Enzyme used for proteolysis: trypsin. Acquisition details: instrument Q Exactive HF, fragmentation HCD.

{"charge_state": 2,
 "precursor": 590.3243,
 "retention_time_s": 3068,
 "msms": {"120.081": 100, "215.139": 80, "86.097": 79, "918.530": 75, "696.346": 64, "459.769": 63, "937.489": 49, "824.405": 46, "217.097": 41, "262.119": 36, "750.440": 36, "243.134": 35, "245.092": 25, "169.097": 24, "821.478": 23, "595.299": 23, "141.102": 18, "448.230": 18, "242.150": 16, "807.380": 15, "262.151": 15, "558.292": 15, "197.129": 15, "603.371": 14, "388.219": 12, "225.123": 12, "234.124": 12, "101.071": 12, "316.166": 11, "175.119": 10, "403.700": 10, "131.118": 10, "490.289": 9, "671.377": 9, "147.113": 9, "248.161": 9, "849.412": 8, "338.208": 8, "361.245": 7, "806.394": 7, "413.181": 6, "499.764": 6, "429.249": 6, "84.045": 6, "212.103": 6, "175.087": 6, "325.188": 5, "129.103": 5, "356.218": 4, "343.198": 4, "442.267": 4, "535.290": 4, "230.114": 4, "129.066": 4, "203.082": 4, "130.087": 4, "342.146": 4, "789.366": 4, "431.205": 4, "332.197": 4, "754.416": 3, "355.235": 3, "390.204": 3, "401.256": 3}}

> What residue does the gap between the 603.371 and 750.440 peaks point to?
The difference is 147.069, which corresponds to phenylalanine (F), residue mass 147.068.

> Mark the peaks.
y1 147.113
y2 248.161
y3 361.245
y4 490.289
y5 603.371
y6 750.440
y7 821.478
y8 918.530
y8^2 459.769
b2 262.119
y1-18 129.103
y1-17 130.087
b2-17 245.092
b3-17 342.146
b4-17 413.181
a2 234.124
PA-28 internal 141.102
PA internal 169.097
LT-18 internal 197.129
NP internal 212.103
LT internal 215.139
PAF internal 316.166
AFL internal 332.197
FLE internal 390.204
PAFL internal 429.249
PAFLE internal 558.292
PAFLEL internal 671.377
imm. E-18 84.045
imm. L/I 86.097
imm. F 120.081

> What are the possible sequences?
FNPAFLELTK
Certainty: 99%
Likely co-fragmented peptide: EILQTFWSR/2 at m/z 590.31, with y1 175.119, b2 243.134, y2 262.151, b3 356.218, y3 448.230, y4 595.299, y5 696.346, y6 824.405, y7 937.489